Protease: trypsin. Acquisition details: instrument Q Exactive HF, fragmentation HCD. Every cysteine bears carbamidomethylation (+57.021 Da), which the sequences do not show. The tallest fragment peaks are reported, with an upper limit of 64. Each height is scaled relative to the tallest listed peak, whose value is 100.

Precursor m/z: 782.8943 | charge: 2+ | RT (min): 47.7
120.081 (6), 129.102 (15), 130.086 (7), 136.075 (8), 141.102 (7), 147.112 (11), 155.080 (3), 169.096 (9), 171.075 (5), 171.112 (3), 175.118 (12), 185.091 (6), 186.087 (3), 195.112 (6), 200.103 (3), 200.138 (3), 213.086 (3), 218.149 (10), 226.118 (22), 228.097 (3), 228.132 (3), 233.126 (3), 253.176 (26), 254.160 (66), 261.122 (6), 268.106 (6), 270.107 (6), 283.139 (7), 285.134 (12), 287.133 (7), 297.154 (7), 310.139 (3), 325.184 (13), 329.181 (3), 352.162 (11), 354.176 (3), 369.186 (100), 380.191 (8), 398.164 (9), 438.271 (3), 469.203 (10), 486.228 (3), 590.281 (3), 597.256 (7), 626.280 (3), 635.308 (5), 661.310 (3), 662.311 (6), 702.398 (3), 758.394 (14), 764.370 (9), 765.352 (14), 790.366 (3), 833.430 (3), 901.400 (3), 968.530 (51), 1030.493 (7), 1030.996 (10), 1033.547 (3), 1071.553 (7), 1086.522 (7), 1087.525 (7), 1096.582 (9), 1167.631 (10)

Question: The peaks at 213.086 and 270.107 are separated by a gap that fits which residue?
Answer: It works out to 57.021, which fits glycine (G) (residue mass 57.021).

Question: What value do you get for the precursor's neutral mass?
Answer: Neutral mass: 1563.774 Da; formula: (m/z − 1.00728) × 2.

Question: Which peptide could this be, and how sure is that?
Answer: DPGQAQPLPACALAR
Certainty: confident
Competing matches: -

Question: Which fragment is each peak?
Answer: 175.118 is y1; 185.091 is a2; 213.086 is b2; 270.107 is b3; 283.139 is int PGQ; 297.154 is int AQP; 354.176 is int PGQA; 398.164 is b4; 469.203 is b5; 597.256 is b6; 758.394 is y7; 790.366 is b8-NH3; 968.530 is y9; 1096.582 is y10; 1167.631 is y11

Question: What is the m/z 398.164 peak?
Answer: At m/z 398.164 the ion is b4, which denotes the first 4 residues (DPGQ), charge 1+.

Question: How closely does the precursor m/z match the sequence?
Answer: The theoretical m/z is 782.8987, which gives an error of -5.6 ppm.

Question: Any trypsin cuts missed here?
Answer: No.